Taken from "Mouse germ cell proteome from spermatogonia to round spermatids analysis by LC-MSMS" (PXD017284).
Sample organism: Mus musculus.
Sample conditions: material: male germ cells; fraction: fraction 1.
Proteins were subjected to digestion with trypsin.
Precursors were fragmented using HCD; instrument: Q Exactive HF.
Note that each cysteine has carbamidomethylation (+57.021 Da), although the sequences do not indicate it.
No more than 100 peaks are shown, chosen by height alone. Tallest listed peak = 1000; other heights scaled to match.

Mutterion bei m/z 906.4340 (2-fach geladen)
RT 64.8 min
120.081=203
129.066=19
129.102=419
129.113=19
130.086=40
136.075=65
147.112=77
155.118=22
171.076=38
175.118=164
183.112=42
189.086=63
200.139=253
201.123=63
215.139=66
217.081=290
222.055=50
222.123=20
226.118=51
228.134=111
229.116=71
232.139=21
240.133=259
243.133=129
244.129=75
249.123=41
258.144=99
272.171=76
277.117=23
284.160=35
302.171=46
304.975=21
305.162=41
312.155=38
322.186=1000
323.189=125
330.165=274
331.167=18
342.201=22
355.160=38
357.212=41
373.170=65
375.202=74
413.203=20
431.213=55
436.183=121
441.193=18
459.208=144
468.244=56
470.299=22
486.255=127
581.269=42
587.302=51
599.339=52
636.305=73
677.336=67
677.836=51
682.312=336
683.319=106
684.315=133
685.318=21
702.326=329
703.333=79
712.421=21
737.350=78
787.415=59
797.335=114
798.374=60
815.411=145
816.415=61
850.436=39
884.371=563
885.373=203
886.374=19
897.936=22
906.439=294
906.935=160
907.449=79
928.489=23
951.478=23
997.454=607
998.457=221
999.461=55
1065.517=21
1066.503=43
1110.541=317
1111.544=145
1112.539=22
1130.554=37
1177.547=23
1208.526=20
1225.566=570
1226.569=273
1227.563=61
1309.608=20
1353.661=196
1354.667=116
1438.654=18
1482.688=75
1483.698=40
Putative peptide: TDLEKDIISDTSGDFR (very high, 99%)
Chemical formula: C76H122N20O31 | Precursor mass error: -2.8 ppm | Intensity explained: 79% | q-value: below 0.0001
Peaks accounted for:
175.118 → y1
322.186 → y2
581.269 → y5
682.312 → y6
797.335 → y7
884.371 → y8
997.454 → y9
1110.541 → y10
1225.566 → y11
1353.661 → y12
677.336 → y12++
217.081 → b2
330.165 → b3
459.208 → b4
587.302 → b5
702.326 → b6
815.411 → b7
928.489 → b8
1130.554 → b10
305.162 → y2-NH3
312.155 → b3-H2O
441.193 → b4-H2O
684.315 → b6-H2O
189.086 → a2
302.171 → a3
431.213 → a4
787.415 → a7
906.439 → prec++
183.112 → int. IS-H2O
201.123 → int. IS
215.139 → int. LE-CO
229.116 → int. DL
240.133 → int. EK-H2O
243.133 → int. LE
244.129 → int. KD
258.144 → int. EK
342.201 → int. DII
355.160 → int. EKD-H2O
357.212 → int. KDI
373.170 → int. EKD
470.299 → int. KDII
486.255 → int. DLEK
120.081 → immonium F
129.113 → immonium R
323.189 → y2 M+1
331.167 → b3 M+1
677.836 → y12++ M+1
683.319 → y6 M+1
685.318 → b6-H2O M+1
703.333 → b6 M+1
816.415 → b7 M+1
885.373 → y8 M+1
886.374 → y8 M+2
906.935 → prec++ M+1
998.457 → y9 M+1
999.461 → y9 M+2
1111.544 → y10 M+1
1112.539 → y10 M+2
1226.569 → y11 M+1
1227.563 → y11 M+2
1354.667 → y12 M+1